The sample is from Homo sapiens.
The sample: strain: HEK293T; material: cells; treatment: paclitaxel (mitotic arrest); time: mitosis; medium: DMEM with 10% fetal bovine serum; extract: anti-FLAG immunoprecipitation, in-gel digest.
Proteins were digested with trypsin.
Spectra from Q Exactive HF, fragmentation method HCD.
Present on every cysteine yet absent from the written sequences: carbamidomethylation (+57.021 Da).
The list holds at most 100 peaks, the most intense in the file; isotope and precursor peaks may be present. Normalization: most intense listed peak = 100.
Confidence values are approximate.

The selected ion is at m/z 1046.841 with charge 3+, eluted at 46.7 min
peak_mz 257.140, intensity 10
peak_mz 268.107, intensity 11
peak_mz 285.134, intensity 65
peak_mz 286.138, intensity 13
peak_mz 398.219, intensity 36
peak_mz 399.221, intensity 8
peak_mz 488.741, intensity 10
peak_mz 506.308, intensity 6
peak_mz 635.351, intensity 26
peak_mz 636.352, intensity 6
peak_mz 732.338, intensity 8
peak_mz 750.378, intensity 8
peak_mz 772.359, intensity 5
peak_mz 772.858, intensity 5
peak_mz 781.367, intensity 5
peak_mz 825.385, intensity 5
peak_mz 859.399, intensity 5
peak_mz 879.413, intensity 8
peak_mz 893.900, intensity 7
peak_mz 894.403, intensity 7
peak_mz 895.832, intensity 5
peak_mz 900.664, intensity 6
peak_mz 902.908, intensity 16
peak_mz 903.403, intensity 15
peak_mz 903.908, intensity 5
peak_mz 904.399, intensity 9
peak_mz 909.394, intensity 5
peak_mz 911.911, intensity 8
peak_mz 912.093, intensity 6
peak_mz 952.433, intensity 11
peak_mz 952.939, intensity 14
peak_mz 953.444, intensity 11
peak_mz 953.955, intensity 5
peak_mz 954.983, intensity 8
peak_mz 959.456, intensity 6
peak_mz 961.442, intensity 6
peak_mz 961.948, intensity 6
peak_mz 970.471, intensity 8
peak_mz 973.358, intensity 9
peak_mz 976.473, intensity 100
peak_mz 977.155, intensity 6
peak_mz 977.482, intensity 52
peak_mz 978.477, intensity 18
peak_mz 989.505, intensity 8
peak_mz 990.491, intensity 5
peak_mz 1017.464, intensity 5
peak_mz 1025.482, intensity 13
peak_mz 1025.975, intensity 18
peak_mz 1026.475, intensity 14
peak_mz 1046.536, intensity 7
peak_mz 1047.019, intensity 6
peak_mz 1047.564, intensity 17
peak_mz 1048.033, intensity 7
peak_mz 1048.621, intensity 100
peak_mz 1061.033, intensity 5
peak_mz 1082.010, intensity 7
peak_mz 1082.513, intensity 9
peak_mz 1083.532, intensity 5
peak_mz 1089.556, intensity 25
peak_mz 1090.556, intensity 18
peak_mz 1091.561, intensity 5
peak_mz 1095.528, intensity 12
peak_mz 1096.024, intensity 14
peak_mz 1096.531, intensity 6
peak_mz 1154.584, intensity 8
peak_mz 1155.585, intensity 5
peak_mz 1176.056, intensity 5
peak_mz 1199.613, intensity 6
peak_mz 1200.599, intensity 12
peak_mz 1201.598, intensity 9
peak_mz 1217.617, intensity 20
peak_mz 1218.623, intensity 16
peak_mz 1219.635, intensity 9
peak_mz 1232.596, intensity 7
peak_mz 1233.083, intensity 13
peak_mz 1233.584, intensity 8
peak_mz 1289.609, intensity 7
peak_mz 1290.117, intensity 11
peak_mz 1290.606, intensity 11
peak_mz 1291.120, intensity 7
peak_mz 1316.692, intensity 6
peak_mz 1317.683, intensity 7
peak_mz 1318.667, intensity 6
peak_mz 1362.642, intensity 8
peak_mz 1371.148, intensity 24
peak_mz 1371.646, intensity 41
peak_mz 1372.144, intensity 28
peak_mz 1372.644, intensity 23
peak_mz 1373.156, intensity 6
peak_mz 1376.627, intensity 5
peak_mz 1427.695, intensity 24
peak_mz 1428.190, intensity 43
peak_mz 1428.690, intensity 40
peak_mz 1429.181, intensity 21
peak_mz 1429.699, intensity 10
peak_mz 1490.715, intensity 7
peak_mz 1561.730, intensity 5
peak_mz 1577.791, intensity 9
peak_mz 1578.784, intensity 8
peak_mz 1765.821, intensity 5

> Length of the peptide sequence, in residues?
Its length is 27 residues.

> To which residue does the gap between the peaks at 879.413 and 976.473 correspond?
The difference is 97.060, which corresponds to proline (P), residue mass 97.053.

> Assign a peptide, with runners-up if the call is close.
1. FHIYNGTRPCESVSSSVQLPEDELFAR (prob. 99%)

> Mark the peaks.
257.140 → a2
285.134 → b2
286.138 → b2 M+1
398.219 → b3
399.221 → b3 M+1
488.741 → y8 2+
506.308 → y4
635.351 → y5
636.352 → y5 M+1
732.338 → b6
750.378 → y6
772.359 → b13-H2O 2+
772.858 → b13-H2O 2+ M+1
781.367 → b13 2+
859.399 → b15-H2O 2+
879.413 → y7
902.908 → b16-H2O 2+
903.403 → b16-H2O 2+ M+1
903.908 → b16-H2O 2+ M+2
911.911 → b16 2+
952.433 → b17-H2O 2+
952.939 → b17-NH3 2+
953.444 → b17-NH3 2+ M+1
953.955 → b17-NH3 2+ M+2
959.456 → y8-NH3
961.442 → b17 2+
961.948 → b17 2+ M+1
976.473 → y8
977.482 → y8 M+1
978.477 → y8 M+2
989.505 → b8
1025.482 → b18 2+
1025.975 → b18 2+ M+1
1026.475 → b18 2+ M+2
1082.010 → b19 2+
1082.513 → b19 2+ M+1
1089.556 → y9
1090.556 → y9 M+1
1091.561 → y9 M+2
1199.613 → y10-H2O
1200.599 → y10-NH3
1201.598 → y10-NH3 M+1
1217.617 → y10
1218.623 → y10 M+1
1219.635 → y10 M+2
1232.596 → y22 2+
1289.609 → y23 2+
1290.117 → y23 2+ M+1
1316.692 → y11
1362.642 → y24-NH3 2+
1371.148 → y24 2+
1371.646 → y24 2+ M+1
1372.144 → y24 2+ M+2
1372.644 → y24 2+ M+3
1427.695 → y25 2+
1428.190 → y25 2+ M+1
1428.690 → y25 2+ M+2
1429.181 → y25 2+ M+3
1561.730 → b13
1577.791 → y14
1578.784 → y14 M+1

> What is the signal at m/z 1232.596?
m/z 1232.596 represents y22 2+, namely the last 22 residues (GTRPCESVSSSVQLPEDELFAR), charge 2+.

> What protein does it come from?
Ubiquitin carboxyl-terminal hydrolase 9X (USP9X, Q93008), residues 184 to 210.

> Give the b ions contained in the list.
b2, b3, b6, b8, b13, b16, b17, b18 and b19.

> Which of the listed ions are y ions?
y4, y5, y6, y7, y8, y9, y10, y11, y14, y22, y23, y24 and y25.